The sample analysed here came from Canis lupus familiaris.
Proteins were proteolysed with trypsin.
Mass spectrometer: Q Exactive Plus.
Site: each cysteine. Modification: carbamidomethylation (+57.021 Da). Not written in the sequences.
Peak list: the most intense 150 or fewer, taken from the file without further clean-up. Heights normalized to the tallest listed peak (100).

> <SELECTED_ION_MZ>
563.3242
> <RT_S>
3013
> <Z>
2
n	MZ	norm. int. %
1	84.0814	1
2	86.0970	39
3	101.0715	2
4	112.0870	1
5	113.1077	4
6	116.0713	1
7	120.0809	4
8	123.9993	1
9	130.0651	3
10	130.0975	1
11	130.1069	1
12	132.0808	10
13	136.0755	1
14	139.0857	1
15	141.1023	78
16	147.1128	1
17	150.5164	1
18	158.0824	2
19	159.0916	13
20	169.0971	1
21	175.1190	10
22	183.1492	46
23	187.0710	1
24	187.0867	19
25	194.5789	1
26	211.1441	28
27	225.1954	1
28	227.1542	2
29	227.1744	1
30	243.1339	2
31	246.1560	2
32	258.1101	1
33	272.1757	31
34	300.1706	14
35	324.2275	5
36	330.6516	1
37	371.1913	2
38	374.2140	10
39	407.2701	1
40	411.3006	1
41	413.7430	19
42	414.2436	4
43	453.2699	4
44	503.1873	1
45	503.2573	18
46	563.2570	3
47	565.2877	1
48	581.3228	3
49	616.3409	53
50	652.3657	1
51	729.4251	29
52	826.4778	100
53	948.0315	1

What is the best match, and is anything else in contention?
1. LWPLLEQAR - confident

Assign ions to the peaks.
| m/z | ion |
|---|---|
| 175.1190 | y1 |
| 246.1560 | y2 |
| 374.2140 | y3 |
| 503.2573 | y4 |
| 616.3409 | y5 |
| 729.4251 | y6 |
| 826.4778 | y7 |
| 413.7430 | y7^2 |
| 300.1706 | b2 |
| 272.1757 | a2 |
| 183.1492 | int(PL-28) |
| 211.1441 | int(PL) |
| 227.1744 | int(LL) |
| 243.1339 | int(LE) |
| 258.1101 | int(EQ) |
| 324.2275 | int(PLL) |
| 371.1913 | int(LEQ) |
| 453.2699 | int(PLLE) |
| 652.3657 | int(PLLEQA) |
| 86.0970 | L/I immonium |
| 101.0715 | Q immonium |
| 112.0870 | R-17 immonium |
| 159.0916 | W immonium |
| 414.2436 | y7^2+i |

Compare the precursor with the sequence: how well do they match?
Theory gives m/z 563.3244; the error is then -0.3 ppm.

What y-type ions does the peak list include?
y1, y2, y3, y4, y5, y6 and y7.

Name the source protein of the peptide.
Apolipoprotein E (APOE, P18649), residues 205 to 213; it is shared, with other genes numbering 4.

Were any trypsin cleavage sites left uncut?
Zero missed sites.